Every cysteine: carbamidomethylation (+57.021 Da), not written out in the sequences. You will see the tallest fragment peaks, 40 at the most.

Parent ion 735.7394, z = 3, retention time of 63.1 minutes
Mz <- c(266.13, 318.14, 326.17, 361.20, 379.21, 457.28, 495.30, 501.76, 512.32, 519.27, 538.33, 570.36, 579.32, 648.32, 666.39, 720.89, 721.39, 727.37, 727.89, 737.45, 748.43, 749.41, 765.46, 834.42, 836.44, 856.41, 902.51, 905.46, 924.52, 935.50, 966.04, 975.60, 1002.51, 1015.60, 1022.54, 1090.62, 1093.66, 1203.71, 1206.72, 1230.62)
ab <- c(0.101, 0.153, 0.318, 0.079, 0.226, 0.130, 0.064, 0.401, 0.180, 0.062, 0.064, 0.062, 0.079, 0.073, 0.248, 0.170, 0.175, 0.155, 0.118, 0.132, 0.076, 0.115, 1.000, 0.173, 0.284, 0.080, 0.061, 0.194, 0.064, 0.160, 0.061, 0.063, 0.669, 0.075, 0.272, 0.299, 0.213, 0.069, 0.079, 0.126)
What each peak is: nothing assigned
Top hit: no reliable match
Observed mass: 2204.196 Da

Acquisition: organism=Adineta vaga. Conditions of this sample: material: whole animal soluble protein extract. Proteolysis was carried out with trypsin. Mass spectrometer: timsTOF Pro.